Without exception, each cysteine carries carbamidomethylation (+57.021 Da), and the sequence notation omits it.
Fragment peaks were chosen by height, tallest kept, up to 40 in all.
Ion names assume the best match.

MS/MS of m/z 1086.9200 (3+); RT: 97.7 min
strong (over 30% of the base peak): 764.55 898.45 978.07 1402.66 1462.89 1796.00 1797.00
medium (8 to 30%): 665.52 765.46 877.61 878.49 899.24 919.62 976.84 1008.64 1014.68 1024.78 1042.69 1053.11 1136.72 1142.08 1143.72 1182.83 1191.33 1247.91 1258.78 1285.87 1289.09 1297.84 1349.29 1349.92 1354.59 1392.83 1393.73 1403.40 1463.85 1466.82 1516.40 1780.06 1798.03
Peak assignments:
ion	m/z
b7	764.55
y6	765.46
b8	877.61
y7	878.49
b9	976.84
y19^2	1142.08
y9	1143.72
b21^2	1191.33
b22^2	1247.91
y10	1258.78
b12	1349.92
y23^2 or b24^2	1354.59
y24^2	1402.66
b13	1462.89
b13 iso1	1463.85
y25^2	1466.82
y26^2	1516.40
Top candidate: NLVKPVLLVDEEIPNLDVDQHIVN[Deamidated]FQEK (confidence 50%) or NLVKPVLLVDEEIPNLDVDQHIVNFQ[Deamidated]EK (confidence 20%) or NLVKPVLLVDEEIPNLDVDQ[Deamidated]HIVNFQEK (confidence 5%)
The fragments leave the site open.
Measured neutral mass: 3257.738 Da

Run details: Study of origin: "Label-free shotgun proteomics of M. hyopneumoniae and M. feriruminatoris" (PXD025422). Species in the dataset: Mesomycoplasma hyopneumoniae 232 and Mycoplasma feriruminatoris. Sample conditions: strain: 232; material: cells; medium: Hayflick medium without glucose with 0.5% sodium pyruvate; time: 48 h growth. The enzyme used for digestion was trypsin. Instrument and fragmentation method: LTQ Orbitrap Velos, CID. Fragment m/z values are accurate only to about 0.5.